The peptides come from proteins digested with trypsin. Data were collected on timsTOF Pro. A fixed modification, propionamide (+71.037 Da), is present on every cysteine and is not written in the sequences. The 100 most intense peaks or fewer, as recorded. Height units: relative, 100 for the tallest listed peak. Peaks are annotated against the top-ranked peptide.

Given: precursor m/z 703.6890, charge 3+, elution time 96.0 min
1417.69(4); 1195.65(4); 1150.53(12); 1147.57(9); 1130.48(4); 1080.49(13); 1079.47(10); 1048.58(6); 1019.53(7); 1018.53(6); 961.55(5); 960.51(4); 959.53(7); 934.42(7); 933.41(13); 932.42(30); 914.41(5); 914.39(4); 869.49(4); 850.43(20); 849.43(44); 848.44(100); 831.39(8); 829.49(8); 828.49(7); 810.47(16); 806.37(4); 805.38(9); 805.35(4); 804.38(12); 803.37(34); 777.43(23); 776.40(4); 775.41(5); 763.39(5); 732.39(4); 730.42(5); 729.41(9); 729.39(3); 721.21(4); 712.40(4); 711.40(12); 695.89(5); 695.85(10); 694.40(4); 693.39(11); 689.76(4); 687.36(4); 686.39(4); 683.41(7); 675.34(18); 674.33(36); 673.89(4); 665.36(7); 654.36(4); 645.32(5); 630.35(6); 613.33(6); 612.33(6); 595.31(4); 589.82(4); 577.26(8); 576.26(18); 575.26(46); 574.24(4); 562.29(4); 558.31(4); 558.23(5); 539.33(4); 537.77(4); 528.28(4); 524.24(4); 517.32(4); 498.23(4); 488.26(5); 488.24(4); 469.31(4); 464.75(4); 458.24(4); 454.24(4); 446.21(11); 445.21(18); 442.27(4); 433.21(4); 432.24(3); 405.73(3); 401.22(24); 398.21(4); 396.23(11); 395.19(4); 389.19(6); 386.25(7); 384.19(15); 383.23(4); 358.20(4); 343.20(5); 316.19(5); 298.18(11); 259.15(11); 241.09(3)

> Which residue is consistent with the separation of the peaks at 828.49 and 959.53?
A difference of 131.04 is observed; it matches methionine (M), residue mass 131.04.

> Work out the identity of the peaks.
- y4, 575.26
- y5, 674.33
- y6, 803.37
- y7, 932.42
- y3, 401.22
- y5 iso1, 675.34
- y4 iso1, 576.26
- b9-H2O, 810.47
- y3-NH3, 384.19
- y9, 1150.53
- y6 iso1, 804.38
- b3-H2O, 298.18
- b8, 729.41
- y6 iso2, 805.38
- y4 iso2, 577.26
- b10, 959.53
- b9, 828.49
- b7-H2O, 612.33
- b7, 630.35
- y4-NH3, 558.23
- b3, 316.19
- b8 iso1, 730.42
- int GSVV, 343.20
- y7-H2O, 914.41

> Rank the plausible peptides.
TTLVAGSVVMAFEEVCPER
Confidence: 99%